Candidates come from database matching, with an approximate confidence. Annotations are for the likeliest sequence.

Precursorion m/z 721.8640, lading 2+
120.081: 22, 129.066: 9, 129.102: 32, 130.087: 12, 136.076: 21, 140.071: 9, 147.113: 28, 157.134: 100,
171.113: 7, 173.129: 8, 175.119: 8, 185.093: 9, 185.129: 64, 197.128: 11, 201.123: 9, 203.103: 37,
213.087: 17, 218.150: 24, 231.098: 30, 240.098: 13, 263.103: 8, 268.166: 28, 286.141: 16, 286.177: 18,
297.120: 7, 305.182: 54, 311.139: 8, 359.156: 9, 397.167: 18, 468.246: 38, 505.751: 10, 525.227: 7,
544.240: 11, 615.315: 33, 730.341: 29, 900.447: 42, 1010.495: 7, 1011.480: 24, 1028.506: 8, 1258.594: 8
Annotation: 147.113 -> y1 | 218.150 -> y2 | 305.182 -> y3 | 468.246 -> y4 | 615.315 -> y5 | 730.341 -> y6 | 900.447 -> y8 | 1028.506 -> y9 | 1258.594 -> y11 | 185.129 -> b2 | 286.177 -> b3 | 129.102 -> y1-H2O | 130.087 -> y1-NH3 | 201.123 -> y2-NH3 | 1010.495 -> y9-H2O | 1011.480 -> y9-NH3 | 505.751 -> y9-H2O 2+ | 268.166 -> b3-H2O | 157.134 -> a2 | 171.113 -> internal-GL | 203.103 -> internal-TE-CO | 213.087 -> internal-TE-H2O | 231.098 -> internal-TE | 263.103 -> internal-DF | 286.141 -> internal-GLD | 311.139 -> internal-FY | 359.156 -> internal-TEQ | 120.081 -> F immonium | 136.076 -> Y immonium
Match: ALTEQGLDFYSAK
Conf.: almost certain
Other candidates: none in contention
Elemental formula: C65H99N15O22
Bond coverage: 10 of 12
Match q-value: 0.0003
Source protein: Lipoprotein, putative (TDE_0993, Q73P07)
Neutral mass: 1441.713 Da
Residues whose order the peaks leave open: A1-L2, G6-L7

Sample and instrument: organism=Treponema denticola ATCC 35405. Sample conditions: strain: ATCC 35405. Peptides were produced with trypsin as the protease. Peptides were fragmented with HCD and the spectra were recorded on Q Exactive.